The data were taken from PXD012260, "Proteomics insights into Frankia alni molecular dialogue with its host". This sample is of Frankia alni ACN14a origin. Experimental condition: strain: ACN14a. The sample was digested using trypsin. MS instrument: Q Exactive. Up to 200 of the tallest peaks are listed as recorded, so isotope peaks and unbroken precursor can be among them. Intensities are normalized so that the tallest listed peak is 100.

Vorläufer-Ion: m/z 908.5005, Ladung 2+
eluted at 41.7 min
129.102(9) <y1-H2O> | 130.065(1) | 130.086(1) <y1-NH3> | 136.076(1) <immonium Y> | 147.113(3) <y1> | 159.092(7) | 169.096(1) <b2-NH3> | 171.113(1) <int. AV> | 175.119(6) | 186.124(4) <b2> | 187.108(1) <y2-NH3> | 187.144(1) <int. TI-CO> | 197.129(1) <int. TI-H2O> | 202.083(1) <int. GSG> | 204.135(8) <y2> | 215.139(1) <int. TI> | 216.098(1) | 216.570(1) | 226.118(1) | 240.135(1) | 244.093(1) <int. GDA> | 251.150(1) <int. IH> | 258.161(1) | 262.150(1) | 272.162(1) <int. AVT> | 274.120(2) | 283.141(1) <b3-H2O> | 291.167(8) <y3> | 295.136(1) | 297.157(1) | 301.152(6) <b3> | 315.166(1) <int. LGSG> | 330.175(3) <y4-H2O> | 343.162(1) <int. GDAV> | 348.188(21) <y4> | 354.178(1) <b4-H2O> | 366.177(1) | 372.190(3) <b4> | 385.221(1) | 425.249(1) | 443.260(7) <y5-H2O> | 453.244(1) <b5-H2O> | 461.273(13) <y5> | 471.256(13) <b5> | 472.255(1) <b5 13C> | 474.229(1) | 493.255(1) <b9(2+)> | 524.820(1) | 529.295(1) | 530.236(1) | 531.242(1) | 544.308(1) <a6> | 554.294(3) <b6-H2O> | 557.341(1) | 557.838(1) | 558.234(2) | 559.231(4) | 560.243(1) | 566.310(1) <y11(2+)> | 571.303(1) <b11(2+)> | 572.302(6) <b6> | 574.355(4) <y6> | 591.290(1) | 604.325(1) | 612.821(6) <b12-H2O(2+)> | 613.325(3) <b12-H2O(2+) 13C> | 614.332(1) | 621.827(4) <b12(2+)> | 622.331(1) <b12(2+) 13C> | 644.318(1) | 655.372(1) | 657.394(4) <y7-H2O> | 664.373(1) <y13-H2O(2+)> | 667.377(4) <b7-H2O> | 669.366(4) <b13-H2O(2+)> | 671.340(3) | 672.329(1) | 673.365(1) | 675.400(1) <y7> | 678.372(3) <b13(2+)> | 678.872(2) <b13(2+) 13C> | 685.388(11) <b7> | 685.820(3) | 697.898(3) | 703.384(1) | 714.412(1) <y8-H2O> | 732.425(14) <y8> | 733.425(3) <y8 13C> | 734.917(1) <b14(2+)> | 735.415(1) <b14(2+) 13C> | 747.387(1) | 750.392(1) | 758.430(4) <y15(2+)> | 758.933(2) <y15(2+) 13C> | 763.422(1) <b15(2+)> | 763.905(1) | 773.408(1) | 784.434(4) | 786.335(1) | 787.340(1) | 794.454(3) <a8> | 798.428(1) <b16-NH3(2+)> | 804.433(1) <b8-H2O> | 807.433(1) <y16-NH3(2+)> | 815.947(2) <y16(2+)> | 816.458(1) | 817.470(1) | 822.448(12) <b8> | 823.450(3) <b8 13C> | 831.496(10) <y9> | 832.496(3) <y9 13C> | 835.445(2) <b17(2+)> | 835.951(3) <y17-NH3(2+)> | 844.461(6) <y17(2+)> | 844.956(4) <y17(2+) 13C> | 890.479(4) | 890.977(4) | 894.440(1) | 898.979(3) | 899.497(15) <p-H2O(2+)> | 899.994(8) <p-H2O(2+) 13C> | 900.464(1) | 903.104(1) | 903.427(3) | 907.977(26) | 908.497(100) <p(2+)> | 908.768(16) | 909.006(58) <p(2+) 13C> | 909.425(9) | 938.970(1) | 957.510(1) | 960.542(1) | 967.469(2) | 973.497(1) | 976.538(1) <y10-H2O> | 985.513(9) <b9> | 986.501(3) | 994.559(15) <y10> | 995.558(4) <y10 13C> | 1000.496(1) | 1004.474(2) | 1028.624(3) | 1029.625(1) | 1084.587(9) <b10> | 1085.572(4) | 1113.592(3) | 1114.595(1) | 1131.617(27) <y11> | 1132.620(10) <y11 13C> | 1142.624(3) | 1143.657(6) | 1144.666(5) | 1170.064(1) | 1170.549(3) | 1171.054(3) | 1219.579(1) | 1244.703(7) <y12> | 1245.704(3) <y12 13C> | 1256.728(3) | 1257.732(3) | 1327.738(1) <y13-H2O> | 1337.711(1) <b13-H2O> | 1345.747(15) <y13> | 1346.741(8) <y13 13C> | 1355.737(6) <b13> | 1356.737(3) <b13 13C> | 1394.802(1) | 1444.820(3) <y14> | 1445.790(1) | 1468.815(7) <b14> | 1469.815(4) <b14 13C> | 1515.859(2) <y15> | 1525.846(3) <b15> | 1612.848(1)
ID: KGDAVTIHYVGTLLGSGK
Est. probability: 99%
PTMs: none; Formula: C81H134N22O25; Error: -1.4 ppm; Matched intensity: 75%; Bond coverage: 17 of 17; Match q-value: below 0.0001; Source protein: Peptidyl-prolyl cis-trans isomerase (fklB, Q0RKE4); Protein positions: 19-36; Residues the ladder does not order: none